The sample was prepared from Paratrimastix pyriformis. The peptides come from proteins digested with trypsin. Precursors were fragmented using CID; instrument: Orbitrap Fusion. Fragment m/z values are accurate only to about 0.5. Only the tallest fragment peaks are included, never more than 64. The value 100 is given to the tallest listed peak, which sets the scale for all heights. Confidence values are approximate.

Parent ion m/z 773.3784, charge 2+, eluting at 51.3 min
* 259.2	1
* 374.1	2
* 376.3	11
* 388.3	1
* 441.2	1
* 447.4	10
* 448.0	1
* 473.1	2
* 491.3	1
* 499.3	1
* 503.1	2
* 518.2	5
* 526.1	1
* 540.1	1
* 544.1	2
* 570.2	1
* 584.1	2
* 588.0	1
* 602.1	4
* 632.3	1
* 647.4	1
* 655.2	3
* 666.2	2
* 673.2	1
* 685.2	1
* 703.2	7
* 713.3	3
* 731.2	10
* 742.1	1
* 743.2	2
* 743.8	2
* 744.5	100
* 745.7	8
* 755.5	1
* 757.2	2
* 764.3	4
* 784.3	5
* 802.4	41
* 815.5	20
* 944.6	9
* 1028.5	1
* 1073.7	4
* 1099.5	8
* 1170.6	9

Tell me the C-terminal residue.
That is lysine (K).

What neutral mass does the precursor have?
The neutral mass is 1544.742 Da, from (m/z − 1.00728) × 2.

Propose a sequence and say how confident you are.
{"VDEEEEAPEAAK[+229.1629]": "high, 99%"}

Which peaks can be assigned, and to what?
y1 +K[+229.1629] (376.3) | y2 +A (447.4) | y3 +A (518.2) | y5 +PE (744.5) | y6 +A (815.5) | y7 +E (944.6) | y8 +E (1073.7) | b6 (731.2) | b7 +A (802.4) | b10 +PEA (1099.5) | b11 +A (1170.6) | b6-H2O (713.3) | b7-H2O (784.3) | a6 (703.2) | p-H2O++ (764.3)